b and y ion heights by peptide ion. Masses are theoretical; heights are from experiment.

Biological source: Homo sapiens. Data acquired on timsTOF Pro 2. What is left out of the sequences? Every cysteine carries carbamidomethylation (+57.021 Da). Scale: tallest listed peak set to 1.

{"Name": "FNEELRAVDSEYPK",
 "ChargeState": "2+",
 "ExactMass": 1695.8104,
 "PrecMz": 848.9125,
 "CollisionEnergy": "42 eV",
 "peak_list": [[244.166, 1.000, "y2"], [1074.521, 0.742, "b9"], [959.495, 0.661, "b8"], [1290.596, 0.597, "b11"], [407.229, 0.419, "y3"], [623.304, 0.194, "y5"], [1453.659, 0.194, "b12"], [738.330, 0.161, "y6"]]}

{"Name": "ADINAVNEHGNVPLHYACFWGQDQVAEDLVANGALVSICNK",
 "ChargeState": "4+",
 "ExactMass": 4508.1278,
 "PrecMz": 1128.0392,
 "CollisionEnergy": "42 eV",
 "peak_list": [[1632.744, 1.000, "b29^2+"], [1146.594, 0.771, "y11"], [961.514, 0.721, "y9"], [904.492, 0.705, "y8"], [833.455, 0.606, "y7"], [1075.556, 0.606, "y10"], [1682.278, 0.492, "b30^2+"], [534.270, 0.475, "y4"], [1245.662, 0.475, "y12"], [621.302, 0.443, "y5"], [801.911, 0.410, "y15^2+"], [421.186, 0.377, "y3"], [573.800, 0.377, "y11^2+"], [1305.085, 0.344, "b23^2+"], [720.371, 0.229, "y6"], [1369.114, 0.213, "b24^2+"], [827.389, 0.180, "b8"], [1418.648, 0.164, "b25^2+"], [1454.167, 0.164, "b26^2+"], [1576.202, 0.164, "b28^2+"]]}

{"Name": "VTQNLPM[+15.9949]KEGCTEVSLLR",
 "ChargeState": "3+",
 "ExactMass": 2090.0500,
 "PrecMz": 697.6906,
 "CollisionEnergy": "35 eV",
 "peak_list": [[996.498, 1.000, "y17^2+"], [881.945, 0.760, "y15^2+"], [646.337, 0.693, "y11^2+"], [1163.573, 0.653, "y10"], [768.381, 0.626, "y13^2+"], [443.225, 0.560, "b4"], [716.430, 0.520, "y6"], [1291.667, 0.507, "y11"], [488.319, 0.373, "y4"], [817.478, 0.373, "y7"], [556.309, 0.360, "b5"], [958.976, 0.347, "b17^2+"], [587.388, 0.307, "y5"], [1034.530, 0.293, "y9"]]}

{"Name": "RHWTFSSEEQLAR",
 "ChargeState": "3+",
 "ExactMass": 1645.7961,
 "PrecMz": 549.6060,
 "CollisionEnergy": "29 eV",
 "peak_list": [[487.299, 1.000, "y4"], [616.341, 0.957, "y5"], [359.240, 0.857, "y3"], [1160.512, 0.829, "b9"], [581.294, 0.814, "b4"], [1167.564, 0.814, "y10"], [408.201, 0.386, "b6^2+"], [919.448, 0.314, "y8"], [832.416, 0.186, "y7"], [745.384, 0.157, "y6"]]}

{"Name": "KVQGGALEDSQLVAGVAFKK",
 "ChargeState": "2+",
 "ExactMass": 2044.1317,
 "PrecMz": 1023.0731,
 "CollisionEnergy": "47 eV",
 "peak_list": [[1147.683, 1.000, "y11"], [985.495, 0.766, "b10"], [541.309, 0.724, "b6"], [654.393, 0.617, "b7"], [1391.753, 0.617, "y13"], [649.403, 0.511, "y6"], [356.229, 0.489, "b3"], [720.440, 0.489, "y7"], [898.463, 0.255, "b9"], [1396.743, 0.213, "b14"], [1689.917, 0.213, "y17"]]}

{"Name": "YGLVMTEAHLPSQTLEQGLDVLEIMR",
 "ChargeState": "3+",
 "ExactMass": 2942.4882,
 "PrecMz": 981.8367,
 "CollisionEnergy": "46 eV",
 "peak_list": [[419.243, 1.000, "y3"], [1190.612, 0.725, "y21^2+"], [914.977, 0.673, "y16^2+"], [548.286, 0.602, "y4"], [433.245, 0.510, "b4"], [760.439, 0.510, "y6"], [665.333, 0.459, "b6"], [661.370, 0.449, "y5"], [1045.571, 0.408, "y9"], [1302.672, 0.398, "y11"], [334.176, 0.275, "b3"], [988.550, 0.275, "y8"], [1173.630, 0.255, "y10"], [1427.699, 0.255, "b13"], [1644.863, 0.255, "y14"], [865.412, 0.224, "b8"], [875.466, 0.204, "y7"], [306.159, 0.133, "y2"], [1528.746, 0.133, "b14"], [1115.555, 0.102, "b10"]]}

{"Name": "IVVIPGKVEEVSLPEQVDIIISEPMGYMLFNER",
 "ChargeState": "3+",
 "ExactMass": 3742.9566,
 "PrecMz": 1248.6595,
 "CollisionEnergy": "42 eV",
 "peak_list": [[1533.811, 1.000, "b28^2+"], [1363.820, 0.973, "b13"], [425.312, 0.946, "b4"], [966.538, 0.743, "b18^2+"], [1191.079, 0.608, "y20^2+"], [304.162, 0.554, "y2"], [809.397, 0.500, "y6"], [1079.622, 0.419, "b20^2+"], [418.204, 0.406, "y3"], [1257.575, 0.406, "y10"], [629.291, 0.365, "y10^2+"], [1136.164, 0.351, "b21^2+"], [1244.201, 0.324, "b23^2+"], [1386.618, 0.297, "y11"], [1586.734, 0.284, "y13"], [1163.703, 0.176, "b11"], [1250.735, 0.149, "b12"], [1029.482, 0.135, "y8"], [1064.635, 0.135, "b10"], [1468.291, 0.135, "b27^2+"], [1473.650, 0.135, "y12"]]}

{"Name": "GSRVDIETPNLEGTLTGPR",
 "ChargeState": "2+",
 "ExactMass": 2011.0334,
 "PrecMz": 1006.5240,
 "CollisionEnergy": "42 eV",
 "peak_list": [[515.257, 1.000, "b5"], [1154.616, 0.444, "y11"], [757.384, 0.333, "b7"], [701.394, 0.317, "y7"], [1497.791, 0.175, "y14"]]}

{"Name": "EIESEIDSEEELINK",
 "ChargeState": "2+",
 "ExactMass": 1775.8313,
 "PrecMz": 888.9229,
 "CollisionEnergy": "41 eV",
 "peak_list": [[588.251, 1.000, "b5"], [372.177, 0.900, "b3"], [961.484, 0.857, "y8"], [243.134, 0.843, "b2"], [487.324, 0.800, "y4"], [1189.595, 0.786, "y10"], [816.362, 0.743, "b7"], [1076.511, 0.686, "y9"], [374.240, 0.628, "y3"], [874.452, 0.600, "y7"], [1290.522, 0.471, "b11"], [616.366, 0.357, "y5"], [1405.669, 0.357, "y12"], [459.209, 0.329, "b4"], [745.409, 0.186, "y6"], [1318.637, 0.171, "y11"], [261.156, 0.157, "y2"], [1630.733, 0.157, "b14"], [1647.796, 0.143, "y14"]]}

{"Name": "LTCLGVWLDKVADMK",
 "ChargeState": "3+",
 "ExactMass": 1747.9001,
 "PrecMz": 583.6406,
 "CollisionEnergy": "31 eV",
 "peak_list": [[1105.571, 1.000, "y9"], [736.384, 0.940, "b13^2+"], [553.289, 0.866, "y9^2+"], [545.275, 0.746, "b5"], [563.286, 0.716, "y5"], [1261.661, 0.716, "y11"], [919.492, 0.612, "y8"], [602.823, 0.567, "y10^2+"], [393.180, 0.507, "y3"], [278.153, 0.478, "y2"], [806.408, 0.418, "y7"], [375.170, 0.388, "b3"], [631.334, 0.358, "y11^2+"], [1204.639, 0.358, "y10"], [830.423, 0.194, "b7"], [644.344, 0.164, "b6"], [691.381, 0.149, "y6"]]}